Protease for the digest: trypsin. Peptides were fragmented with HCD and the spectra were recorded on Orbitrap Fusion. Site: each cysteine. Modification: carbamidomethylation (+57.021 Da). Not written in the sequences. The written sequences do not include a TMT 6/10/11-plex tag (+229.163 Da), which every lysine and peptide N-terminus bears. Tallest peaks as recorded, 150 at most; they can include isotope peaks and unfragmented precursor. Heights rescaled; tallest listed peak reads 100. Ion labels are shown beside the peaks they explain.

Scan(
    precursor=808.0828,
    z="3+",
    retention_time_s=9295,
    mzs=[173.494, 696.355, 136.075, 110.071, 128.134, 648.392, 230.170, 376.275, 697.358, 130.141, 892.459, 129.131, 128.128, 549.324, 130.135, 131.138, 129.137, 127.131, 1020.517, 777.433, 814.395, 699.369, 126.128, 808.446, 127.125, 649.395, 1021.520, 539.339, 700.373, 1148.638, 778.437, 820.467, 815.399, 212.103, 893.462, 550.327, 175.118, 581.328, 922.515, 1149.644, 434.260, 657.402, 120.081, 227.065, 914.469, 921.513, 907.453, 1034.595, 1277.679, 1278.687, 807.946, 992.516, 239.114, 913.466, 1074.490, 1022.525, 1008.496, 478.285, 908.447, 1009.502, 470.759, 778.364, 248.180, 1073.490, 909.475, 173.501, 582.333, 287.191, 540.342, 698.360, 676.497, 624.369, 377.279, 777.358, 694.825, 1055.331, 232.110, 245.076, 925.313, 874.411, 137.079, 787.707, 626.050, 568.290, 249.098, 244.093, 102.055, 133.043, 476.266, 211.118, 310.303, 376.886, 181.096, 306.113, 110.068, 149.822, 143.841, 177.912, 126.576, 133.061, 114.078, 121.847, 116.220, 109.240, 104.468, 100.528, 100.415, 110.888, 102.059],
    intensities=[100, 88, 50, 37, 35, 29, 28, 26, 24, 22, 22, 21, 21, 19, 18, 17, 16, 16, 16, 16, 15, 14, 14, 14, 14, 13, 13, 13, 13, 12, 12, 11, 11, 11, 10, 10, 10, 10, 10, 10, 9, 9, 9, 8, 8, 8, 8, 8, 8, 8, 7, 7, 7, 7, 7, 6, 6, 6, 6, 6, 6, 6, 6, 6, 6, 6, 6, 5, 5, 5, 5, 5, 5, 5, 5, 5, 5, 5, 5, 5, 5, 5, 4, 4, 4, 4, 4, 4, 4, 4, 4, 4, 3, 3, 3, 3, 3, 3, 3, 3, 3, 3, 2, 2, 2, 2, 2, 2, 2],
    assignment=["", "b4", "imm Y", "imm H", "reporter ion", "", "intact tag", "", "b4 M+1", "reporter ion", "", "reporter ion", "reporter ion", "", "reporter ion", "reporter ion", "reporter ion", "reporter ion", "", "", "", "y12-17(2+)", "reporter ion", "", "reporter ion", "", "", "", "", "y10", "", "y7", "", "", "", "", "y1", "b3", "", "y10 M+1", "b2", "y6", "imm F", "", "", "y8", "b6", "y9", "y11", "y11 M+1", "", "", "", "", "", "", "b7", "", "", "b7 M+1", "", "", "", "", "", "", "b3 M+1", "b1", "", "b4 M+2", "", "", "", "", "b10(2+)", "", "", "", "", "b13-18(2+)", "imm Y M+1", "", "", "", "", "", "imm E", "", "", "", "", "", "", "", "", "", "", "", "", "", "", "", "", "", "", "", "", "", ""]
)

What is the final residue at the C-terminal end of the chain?
Arginine (R).

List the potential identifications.
GFFDPNTHENLTYGQLLAR, probability 99%
Likely also present: FTAVEDQYYCVDCYK/3 at m/z 807.05, with 376.275 is y1, 478.285 is b2, 539.339 is y2, 549.324 is b3, 648.392 is b4, 777.433 is b5, 814.395 is y4, 892.459 is b6, 913.466 is y5, 1020.517 is b7, 1073.490 is y6